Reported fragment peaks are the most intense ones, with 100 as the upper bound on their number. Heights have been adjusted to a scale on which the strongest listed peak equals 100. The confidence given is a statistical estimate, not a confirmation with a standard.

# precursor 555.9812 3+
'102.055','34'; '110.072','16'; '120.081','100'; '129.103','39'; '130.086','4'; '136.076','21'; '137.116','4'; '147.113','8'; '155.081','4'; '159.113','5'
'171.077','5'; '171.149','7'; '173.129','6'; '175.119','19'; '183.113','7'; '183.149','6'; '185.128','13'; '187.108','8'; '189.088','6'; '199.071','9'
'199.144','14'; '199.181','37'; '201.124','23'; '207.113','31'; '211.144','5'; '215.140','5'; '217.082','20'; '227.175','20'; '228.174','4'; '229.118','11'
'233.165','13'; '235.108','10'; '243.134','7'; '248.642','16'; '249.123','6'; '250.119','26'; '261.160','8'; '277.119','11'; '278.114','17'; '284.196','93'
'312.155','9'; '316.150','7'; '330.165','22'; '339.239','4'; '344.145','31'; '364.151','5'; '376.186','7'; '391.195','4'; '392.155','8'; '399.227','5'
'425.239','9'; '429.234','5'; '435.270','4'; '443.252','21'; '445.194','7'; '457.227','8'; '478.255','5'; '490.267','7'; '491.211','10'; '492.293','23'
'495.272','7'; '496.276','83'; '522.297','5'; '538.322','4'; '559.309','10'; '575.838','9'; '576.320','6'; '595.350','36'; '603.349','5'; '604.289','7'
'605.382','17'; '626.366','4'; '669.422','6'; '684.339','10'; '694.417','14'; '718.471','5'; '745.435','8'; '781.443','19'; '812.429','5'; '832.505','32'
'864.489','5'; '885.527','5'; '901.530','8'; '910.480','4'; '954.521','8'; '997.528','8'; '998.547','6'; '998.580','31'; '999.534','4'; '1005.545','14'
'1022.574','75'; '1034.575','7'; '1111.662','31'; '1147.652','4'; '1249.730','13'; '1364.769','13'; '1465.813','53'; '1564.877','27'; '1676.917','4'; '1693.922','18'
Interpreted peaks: 102.055 -> imm E | 185.128 -> y1 | 199.181 -> a2 | 227.175 -> b2 | 248.642 -> y4(2+) | 284.196 -> y2 | 312.155 -> int. VPD | 316.150 -> int. ESV | 330.165 -> int. ISE | 399.227 -> y3 | 425.239 -> b4-H2O | 443.252 -> b4 | 490.267 -> y9-H2O(2+) | 496.276 -> y4 | 538.322 -> b5-H2O | 595.350 -> y5 | 603.349 -> y11-H2O(2+) | 669.422 -> b6 | 694.417 -> y6 | 781.443 -> y7 | 910.480 -> y8 | 954.521 -> b9-H2O | 997.528 -> y9
Best candidate: LISEILSESVVPDVR(+10), almost certain
Modified residues: a heavy SILAC label on R15
Elemental formula: C67[13C]6H126N14[15N]4O25
Monoisotopic mass: 1664.9224 Da
Order not shown by the fragments: S3-E4

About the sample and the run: Sample source (organism): Gallus gallus. Recorded for this sample: material: mitotic chromosome scaffold; silac mix: SMC2 on versus SMC2 off. Digestion enzyme: trypsin. The mass spectrometer used for acquisition was LTQ Orbitrap Velos.